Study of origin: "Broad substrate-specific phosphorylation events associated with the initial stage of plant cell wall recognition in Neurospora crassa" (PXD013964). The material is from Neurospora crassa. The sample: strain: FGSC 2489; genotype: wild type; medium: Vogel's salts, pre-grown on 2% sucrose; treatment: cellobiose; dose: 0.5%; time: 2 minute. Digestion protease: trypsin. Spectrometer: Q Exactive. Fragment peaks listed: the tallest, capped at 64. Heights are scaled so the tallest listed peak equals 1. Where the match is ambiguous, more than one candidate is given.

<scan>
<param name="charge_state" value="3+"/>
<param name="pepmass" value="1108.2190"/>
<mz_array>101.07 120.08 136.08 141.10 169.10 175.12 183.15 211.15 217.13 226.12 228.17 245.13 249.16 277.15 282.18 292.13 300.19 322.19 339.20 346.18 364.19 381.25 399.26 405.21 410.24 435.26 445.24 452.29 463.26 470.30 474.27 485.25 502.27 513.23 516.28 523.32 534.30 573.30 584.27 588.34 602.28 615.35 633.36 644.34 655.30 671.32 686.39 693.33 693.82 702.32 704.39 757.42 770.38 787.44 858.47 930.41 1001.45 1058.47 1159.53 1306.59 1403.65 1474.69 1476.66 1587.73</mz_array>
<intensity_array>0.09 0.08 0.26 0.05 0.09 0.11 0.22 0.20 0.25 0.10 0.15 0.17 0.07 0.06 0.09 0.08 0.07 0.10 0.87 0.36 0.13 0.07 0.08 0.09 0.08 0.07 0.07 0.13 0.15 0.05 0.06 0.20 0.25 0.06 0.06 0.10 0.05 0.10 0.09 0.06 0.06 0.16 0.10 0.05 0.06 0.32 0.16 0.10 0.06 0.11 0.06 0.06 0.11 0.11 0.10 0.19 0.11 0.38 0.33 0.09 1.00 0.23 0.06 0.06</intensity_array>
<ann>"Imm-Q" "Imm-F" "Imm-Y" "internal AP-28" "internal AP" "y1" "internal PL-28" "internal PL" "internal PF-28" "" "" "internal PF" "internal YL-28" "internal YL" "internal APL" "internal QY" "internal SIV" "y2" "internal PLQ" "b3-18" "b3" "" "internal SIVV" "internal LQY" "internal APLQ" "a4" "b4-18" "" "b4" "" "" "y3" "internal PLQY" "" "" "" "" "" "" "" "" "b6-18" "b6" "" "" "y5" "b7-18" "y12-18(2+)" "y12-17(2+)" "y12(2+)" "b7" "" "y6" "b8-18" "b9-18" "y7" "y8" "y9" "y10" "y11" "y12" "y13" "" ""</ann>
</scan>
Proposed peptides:
* YSIVVAATASEAAPLQYLAPFTGAC[+57.0215]VGEYFR [98%]
Modifications: carbamidomethylation on C25
Molecular formula: C153H228N36O45S
Calculated monoisotopic mass: 3321.6380 Da
Matched intensity: 85%
Bonds covered: 16 of 30
From protein: ATP synthase subunit alpha, mitochondrial (atp-1, P37211)
Position in protein: 269-299
Protein's organism: Neurospora crassa
Residues the ladder does not order: Y1-I3, V5-A6, T8-L18, G27-E28